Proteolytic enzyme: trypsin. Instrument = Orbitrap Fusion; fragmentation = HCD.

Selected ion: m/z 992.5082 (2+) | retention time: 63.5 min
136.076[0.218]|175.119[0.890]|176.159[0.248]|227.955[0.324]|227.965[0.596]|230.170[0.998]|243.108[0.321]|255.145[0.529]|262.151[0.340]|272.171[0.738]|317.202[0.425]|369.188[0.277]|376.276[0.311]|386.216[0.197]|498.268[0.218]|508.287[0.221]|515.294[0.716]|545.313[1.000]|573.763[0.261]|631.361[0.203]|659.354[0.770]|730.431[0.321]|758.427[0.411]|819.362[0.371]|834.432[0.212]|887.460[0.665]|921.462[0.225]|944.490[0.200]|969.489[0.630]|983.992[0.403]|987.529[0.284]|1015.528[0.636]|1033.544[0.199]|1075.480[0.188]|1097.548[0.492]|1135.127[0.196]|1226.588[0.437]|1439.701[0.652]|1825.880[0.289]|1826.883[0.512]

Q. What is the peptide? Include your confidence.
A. (+229.16)-SLDNVEQPSNWVNPR
Chance of being right: 0.99

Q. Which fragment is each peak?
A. 545.313 b3, 230.170 tag ion, 175.119 y1, 659.354 b4, 272.171 y2, 887.460 b6, 1439.701 y12, 1015.528 b7, 969.489 y8, 255.145 y2-NH3, 1097.548 y9, 1226.588 y10, 317.202 b1, 758.427 b5, 983.992 precursor-NH3(2+), 730.431 a5, 987.529 a7, 369.188 y3-NH3, 631.361 a4, 386.216 y3

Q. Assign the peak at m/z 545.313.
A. The peak at m/z 545.313 is b3: the first 3 residues (SLD), charge 1+.

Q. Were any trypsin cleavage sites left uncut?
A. There are none.